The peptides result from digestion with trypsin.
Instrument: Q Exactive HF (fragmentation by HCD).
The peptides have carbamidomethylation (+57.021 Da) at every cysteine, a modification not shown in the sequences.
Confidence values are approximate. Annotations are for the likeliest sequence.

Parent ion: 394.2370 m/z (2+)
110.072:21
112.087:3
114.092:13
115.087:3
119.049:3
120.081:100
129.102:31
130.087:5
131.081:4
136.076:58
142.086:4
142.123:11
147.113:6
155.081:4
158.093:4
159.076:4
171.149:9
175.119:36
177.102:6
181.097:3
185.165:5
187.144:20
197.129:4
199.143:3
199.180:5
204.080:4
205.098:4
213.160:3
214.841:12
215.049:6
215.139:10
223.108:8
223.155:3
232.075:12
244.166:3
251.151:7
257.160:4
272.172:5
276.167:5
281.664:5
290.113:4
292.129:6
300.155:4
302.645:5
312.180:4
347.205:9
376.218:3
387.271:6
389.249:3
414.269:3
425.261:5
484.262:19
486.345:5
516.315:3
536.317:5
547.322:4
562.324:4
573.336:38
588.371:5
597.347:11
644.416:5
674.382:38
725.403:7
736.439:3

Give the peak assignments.
112.087 -> R-NH3 immonium, 158.093 -> y1-NH3, 175.119 -> y1, 187.144 -> a2, 197.129 -> b2-H2O, 215.139 -> b2, 244.166 -> a3, 257.160 -> y2-NH3, 300.155 -> internal-GEL, 387.271 -> y3, 516.315 -> y4, 573.336 -> y5, 674.382 -> y6

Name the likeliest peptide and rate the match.
ITGELVR
Estimated confidence: 99%
Lower-ranked matches: nothing close

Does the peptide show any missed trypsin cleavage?
The peptide contains none.

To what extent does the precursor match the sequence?
-0.6 ppm, based on a calculated m/z of 394.2373.

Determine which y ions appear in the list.
y1, y3, y4, y5 and y6.